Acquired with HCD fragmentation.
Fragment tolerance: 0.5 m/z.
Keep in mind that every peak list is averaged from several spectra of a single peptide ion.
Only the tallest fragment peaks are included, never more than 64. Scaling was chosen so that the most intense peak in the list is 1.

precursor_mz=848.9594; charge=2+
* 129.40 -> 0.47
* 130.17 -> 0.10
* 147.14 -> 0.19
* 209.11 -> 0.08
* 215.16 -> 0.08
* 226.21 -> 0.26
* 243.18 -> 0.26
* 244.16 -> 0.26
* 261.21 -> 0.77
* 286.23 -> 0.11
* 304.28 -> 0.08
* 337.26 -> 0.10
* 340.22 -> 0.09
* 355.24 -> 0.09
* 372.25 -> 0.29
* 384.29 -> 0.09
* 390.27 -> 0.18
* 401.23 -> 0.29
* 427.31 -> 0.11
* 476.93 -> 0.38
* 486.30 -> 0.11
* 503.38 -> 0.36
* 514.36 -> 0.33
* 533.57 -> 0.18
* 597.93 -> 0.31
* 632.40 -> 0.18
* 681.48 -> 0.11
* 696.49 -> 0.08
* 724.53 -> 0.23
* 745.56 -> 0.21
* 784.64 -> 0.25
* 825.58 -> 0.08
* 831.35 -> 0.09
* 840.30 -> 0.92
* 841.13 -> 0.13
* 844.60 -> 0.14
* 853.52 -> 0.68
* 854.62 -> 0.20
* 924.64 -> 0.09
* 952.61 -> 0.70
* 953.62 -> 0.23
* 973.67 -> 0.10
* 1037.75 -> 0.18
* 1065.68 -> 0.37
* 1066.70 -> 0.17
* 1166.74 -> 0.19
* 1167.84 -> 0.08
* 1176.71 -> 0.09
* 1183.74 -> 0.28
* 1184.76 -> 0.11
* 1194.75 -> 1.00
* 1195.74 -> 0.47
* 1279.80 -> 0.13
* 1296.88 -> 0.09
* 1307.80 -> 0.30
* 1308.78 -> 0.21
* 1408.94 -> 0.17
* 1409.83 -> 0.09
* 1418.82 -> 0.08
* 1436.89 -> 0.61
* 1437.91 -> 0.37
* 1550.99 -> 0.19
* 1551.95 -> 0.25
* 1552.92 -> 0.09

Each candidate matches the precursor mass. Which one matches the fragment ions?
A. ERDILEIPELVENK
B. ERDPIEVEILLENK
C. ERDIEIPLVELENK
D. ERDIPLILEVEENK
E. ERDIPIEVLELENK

E.

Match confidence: 0.99
What each peak is: y1 at 147.14 | y2-H2O at 243.18 | y2-NH3 at 244.16 | y2 at 261.21 | b2 at 286.23 | y3-H2O at 372.25 | b3-NH3 at 384.29 | y3 at 390.27 | b3 at 401.23 | b7++ at 427.31 | b8++ at 476.93 | y4-NH3 or a4 at 486.30 | y4 at 503.38 | b4 at 514.36 | b9++ at 533.57 | b10++ at 597.93 | y5 at 632.40 | a6 at 696.49 | b6 at 724.53 | y6 at 745.56 | y13++ at 784.64 | prec-H2O++ at 840.30 | y7 at 844.60 | b7 at 853.52 | b7 iso1 at 854.62 | a8 at 924.64 | b8 at 952.61 | b8 iso1 at 953.62 | y8 at 973.67 | b9 at 1065.68 | b9 iso1 at 1066.70 | y10-NH3 or a10 at 1166.74 | b10-H2O at 1176.71 | y10 at 1183.74 | y10 iso1 at 1184.76 | b10 at 1194.75 | b10 iso1 at 1195.74 | y11-NH3 or a11 at 1279.80 | y11 at 1296.88 | b11 at 1307.80 | b11 iso1 at 1308.78 | b12-H2O at 1418.82 | b12 at 1436.89 | b12 iso1 at 1437.91 | b13 or y13-NH3 at 1550.99